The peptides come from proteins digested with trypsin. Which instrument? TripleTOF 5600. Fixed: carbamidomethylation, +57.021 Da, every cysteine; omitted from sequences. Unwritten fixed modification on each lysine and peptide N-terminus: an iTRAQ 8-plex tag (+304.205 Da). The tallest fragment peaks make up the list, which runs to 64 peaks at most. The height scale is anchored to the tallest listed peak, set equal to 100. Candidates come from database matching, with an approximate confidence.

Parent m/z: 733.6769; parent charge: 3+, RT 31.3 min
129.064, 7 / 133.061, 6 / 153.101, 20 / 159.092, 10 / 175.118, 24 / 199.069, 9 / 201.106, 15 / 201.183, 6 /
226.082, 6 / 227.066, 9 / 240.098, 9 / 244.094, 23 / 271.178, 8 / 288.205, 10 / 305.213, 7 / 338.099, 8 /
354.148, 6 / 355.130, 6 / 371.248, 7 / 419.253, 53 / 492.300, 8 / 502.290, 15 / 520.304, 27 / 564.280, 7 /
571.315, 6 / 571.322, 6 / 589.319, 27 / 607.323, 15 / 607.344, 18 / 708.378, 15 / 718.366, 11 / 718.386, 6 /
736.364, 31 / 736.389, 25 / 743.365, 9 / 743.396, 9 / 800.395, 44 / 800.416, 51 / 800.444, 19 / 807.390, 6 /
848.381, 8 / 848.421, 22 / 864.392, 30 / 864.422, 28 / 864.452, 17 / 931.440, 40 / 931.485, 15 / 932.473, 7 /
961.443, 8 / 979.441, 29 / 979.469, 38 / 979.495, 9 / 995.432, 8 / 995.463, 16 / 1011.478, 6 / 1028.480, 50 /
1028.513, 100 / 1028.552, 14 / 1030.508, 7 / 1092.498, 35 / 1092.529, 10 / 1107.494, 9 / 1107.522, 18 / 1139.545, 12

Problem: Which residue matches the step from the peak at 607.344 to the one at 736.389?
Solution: Subtraction gives 129.045, which matches the residue mass of glutamate (E) (129.043).

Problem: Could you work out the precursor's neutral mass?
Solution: 2198.009 Da, calculated as (m/z − 1.00728) × 3.

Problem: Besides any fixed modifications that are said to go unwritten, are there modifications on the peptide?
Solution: Yes - oxidation on M14.

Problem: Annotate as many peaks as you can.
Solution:
- y1 +R, 175.12
- y2 +I, 288.21
- y4 +EM(ox), 564.28
- y6 +GW, 807.39
- y7 +G, 864.39
- y8 +M, 995.43
- y9 +P, 1092.50
- b1 +N, 419.25
- b2 +T, 520.30
- b3 +S, 607.34
- b4 +E, 736.39
- b5 +Q, 864.42
- b6 +D, 979.47
- b7 +Q, 1107.52
- y2-NH3, 271.18
- y8-CH4SO, 931.44
- b2-H2O, 502.29
- b3-H2O, 589.32
- b4-H2O, 718.37
- b6-H2O, 961.44
- a2, 492.30
- a4, 708.38
- imm W, 159.09
- whole tag, 305.21

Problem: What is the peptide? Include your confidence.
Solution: NTSEQDQPMGGWEM(ox)IR
Conf.: high
Next best: -

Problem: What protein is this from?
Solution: Lamin B1 (LMNB1, A0ABI7YMP2), residues 495 to 510.